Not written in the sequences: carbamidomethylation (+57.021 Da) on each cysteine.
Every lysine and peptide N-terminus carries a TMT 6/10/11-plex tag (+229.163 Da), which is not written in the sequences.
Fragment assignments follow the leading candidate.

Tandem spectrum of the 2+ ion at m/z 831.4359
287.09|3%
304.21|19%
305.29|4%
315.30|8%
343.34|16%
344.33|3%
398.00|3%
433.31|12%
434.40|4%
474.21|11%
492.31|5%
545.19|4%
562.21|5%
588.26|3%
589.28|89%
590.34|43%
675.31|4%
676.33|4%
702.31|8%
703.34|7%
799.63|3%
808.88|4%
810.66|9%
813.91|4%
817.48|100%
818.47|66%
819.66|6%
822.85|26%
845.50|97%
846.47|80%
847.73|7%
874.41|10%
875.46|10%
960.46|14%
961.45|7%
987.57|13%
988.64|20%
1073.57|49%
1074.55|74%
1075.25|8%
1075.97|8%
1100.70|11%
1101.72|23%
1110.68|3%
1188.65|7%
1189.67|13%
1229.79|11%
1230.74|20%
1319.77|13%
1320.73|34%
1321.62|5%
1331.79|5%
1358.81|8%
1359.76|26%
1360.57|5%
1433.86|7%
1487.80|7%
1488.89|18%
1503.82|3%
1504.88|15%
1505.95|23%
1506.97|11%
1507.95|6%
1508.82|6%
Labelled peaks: [(304.21, "y2"), (433.31, "y3"), (562.21, "y4"), (675.31, "y5"), (845.50, "y7"), (960.46, "y8"), (1073.57, "y9"), (1188.65, "y10"), (1319.77, "y11"), (343.34, "b1"), (474.21, "b2"), (589.28, "b3"), (702.31, "b4"), (817.48, "b5"), (874.41, "b6"), (987.57, "b7"), (1100.70, "b8"), (1229.79, "b9"), (1358.81, "b10"), (1487.80, "b11"), (287.09, "y2-NH3"), (545.19, "y4-NH3"), (315.30, "a1"), (434.40, "y3 isotope"), (590.34, "b3 isotope"), (818.47, "b5 isotope"), (961.45, "y8 isotope")]
Assignment: IMDLDGLIEEER
Assignment confidence: secure
Alternatives: none close
Modified residues: only the fixed ones; Elemental formula: C68[13C]4H121N16[15N]O25S; Precursor error: +1.7 ppm; Explained intensity: 56%; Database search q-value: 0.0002; Order not fixed by the main ion series: none

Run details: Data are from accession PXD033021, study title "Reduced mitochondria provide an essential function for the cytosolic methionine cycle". The origin of the sample is Paratrimastix pyriformis. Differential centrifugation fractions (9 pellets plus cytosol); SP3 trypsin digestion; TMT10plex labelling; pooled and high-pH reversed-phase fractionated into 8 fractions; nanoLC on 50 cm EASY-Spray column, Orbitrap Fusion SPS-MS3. Recorded for this sample: material: cells; tmt channels: differential centrifugation subcellular fractions (LOPIT). Enzyme: trypsin. Instrument = Orbitrap Fusion; fragmentation = CID. The fragment scans are low resolution (about ±0.5 m/z).